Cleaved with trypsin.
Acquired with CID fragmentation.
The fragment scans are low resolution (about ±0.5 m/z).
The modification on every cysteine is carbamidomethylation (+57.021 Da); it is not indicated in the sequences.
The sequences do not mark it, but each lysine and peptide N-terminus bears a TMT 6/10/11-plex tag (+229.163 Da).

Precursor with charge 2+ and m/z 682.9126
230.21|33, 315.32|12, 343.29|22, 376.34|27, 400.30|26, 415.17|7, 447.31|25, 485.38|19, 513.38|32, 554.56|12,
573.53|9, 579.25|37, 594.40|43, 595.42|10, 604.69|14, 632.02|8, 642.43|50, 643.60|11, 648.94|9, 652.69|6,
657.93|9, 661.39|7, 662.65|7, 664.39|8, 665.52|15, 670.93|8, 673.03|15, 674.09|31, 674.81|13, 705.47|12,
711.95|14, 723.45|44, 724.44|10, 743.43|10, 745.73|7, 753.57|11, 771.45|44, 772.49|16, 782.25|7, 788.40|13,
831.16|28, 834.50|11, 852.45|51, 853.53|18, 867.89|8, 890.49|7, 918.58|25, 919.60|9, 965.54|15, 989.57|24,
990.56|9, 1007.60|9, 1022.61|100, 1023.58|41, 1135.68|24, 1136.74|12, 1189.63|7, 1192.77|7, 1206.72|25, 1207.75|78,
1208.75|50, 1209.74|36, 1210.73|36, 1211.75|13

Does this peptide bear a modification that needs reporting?
Negative.

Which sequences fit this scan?
IGIEEFAK
Reliability: secure

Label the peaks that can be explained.
376.34 = y1 | 447.31 = y2 | 594.40 = y3 | 723.45 = y4 | 852.45 = y5 | 965.54 = y6 | 1022.61 = y7 | 343.29 = b1 | 400.30 = b2 | 513.38 = b3 | 642.43 = b4 | 771.45 = b5 | 918.58 = b6 | 989.57 = b7 | 705.47 = y4-H2O | 834.50 = y5-H2O | 315.32 = a1 | 485.38 = a3 | 743.43 = a5 | 890.49 = a6 | 674.09 = p-H2O^2 | 595.42 = y3 13C | 643.60 = b4 13C | 724.44 = y4 13C | 772.49 = b5 13C | 853.53 = y5 13C | 919.60 = b6 13C | 990.56 = b7 13C | 1023.58 = y7 13C

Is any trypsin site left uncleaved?
The peptide contains none.